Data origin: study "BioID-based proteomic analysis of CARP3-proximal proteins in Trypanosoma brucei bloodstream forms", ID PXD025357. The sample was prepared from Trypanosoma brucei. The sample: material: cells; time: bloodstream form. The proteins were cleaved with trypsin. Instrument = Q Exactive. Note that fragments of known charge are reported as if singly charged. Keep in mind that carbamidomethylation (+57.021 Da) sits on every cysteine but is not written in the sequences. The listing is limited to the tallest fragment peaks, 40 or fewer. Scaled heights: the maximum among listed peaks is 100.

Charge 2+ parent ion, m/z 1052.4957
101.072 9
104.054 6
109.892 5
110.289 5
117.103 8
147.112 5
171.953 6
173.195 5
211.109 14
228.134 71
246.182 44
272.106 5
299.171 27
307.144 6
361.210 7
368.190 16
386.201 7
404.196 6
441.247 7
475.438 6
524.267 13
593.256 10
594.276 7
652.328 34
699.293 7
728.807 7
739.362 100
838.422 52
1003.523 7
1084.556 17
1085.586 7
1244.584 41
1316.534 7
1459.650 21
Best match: VQASMQSQCFVVSGAYDVK
Confidence: very high, 99%
Not ruled out: none close
Mods: only the fixed ones; Mass error: +0.2 ppm; Matched intensity: 78%; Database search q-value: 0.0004; Protein: Nascent polypeptide-associated complex subunit beta (Tb11.01.1465, Q383V9); Order not fixed by the main ion series: V1-Q2, M5-Q8, F10-V11, G14-A15
Peak annotations:
101.072 9 immonium Q
104.054 6 immonium M
109.892 5 ?
110.289 5 ?
117.103 8 ?
147.112 5 y1
171.953 6 ?
173.195 5 ?
211.109 14 b2-NH3
228.134 71 b2
246.182 44 y2
272.106 5 ?
299.171 27 b3
307.144 6 ?
361.210 7 y3
368.190 16 b4-H2O
386.201 7 b4
404.196 6 ?
441.247 7 ?
475.438 6 ?
524.267 13 y4
593.256 10 ?
594.276 7 ?
652.328 34 y6
699.293 7 ?
728.807 7 ?
739.362 100 y7
838.422 52 y8
1003.523 7 ?
1084.556 17 y10
1085.586 7 ?
1244.584 41 y11
1316.534 7 ?
1459.650 21 ?